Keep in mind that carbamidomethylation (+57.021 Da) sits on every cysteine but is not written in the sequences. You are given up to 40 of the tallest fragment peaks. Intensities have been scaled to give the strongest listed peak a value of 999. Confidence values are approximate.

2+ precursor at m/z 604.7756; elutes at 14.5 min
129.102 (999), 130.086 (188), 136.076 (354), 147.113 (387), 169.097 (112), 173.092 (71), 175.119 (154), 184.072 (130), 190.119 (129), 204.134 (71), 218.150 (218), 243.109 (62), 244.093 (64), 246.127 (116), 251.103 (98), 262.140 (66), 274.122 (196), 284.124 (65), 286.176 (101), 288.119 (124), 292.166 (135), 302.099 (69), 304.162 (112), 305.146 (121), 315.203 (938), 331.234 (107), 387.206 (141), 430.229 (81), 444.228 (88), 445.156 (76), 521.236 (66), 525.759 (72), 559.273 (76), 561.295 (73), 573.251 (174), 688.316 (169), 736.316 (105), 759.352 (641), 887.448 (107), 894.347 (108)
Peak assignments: 147.113 (y1 +K), 218.150 (y2 +A), 315.203 (y3 +P), 430.229 (y4 +D), 559.273 (y5 +E), 688.316 (y6 +E), 759.352 (y7 +A), 887.448 (y8 +K), 444.228 (y8^2+), 525.759 (y9^2+ +Y), 521.236 (b4), 894.347 (b7 +EED), 129.102 (y1-H2O), 130.086 (y1-NH3), 169.097 (int. PA), 284.124 (int. DPA), 292.166 (int. YK), 445.156 (int. AEED), 136.076 (imm Y)
Best hit: (+43.01)-DYKAEEDPAK (confident, 99%)
Modifications: carbamylation on the N-terminus
Elemental formula: C51H77N13O21
Monoisotopic mass: 1207.5357 Da
Share of listed intensity explained: 68%
Backbone bonds with an ion: 9 of 9
Species: Homo sapiens
Neutral mass: 1207.537 Da

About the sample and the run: Sampled organism(s): Homo sapiens. Conditions of this sample: clinical group: histologically normal; time: adult; material: monocytes; extract: basic reversed-phase peptide fractionation; method: basic reversed-phase fractionation, LTQ Orbitrap Elite; fraction: 17. Enzyme used for proteolysis: trypsin. The spectra were recorded with HCD fragmentation.